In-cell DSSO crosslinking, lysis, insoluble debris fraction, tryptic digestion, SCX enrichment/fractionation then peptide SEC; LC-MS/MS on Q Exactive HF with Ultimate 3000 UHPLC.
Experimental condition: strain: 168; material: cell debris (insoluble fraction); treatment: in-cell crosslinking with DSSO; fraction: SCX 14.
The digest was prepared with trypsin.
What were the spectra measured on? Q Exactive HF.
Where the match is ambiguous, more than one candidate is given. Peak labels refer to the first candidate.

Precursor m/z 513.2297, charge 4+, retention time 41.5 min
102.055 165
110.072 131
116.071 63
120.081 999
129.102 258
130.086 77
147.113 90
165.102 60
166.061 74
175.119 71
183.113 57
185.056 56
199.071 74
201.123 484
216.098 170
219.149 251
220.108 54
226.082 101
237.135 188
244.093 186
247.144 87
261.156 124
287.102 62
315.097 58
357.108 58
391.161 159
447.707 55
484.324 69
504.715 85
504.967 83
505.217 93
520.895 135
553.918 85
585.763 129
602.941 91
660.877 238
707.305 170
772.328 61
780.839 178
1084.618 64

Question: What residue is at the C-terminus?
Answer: It is lysine (K).

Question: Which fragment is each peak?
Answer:
* 147.113 = y1
* 261.156 = y2
* 447.707 = y7++
* 585.763 = y9++
* 707.305 = y11++
* 780.839 = y12++
* 520.895 = y12+++
* 553.918 = y13+++
* 602.941 = y14+++
* 244.093 = b2
* 391.161 = b3
* 129.102 = y1-H2O
* 130.086 = y1-NH3
* 772.328 = y12-NH3++
* 226.082 = b2-H2O
* 216.098 = a2
* 219.149 = FV-CO internal
* 247.144 = FV internal
* 505.217 = HHET internal
* 102.055 = Imm-E
* 110.072 = Imm-H
* 120.081 = Imm-F

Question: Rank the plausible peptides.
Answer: NEFVFNEFEHHETENK (0.99)

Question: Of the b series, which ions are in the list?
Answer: b2 and b3.

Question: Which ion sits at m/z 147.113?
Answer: Ion y1 is the peak at m/z 147.113: the last residue (K), charge 1+.

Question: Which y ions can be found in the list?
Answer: y1, y2, y7, y9, y11, y12, y13 and y14.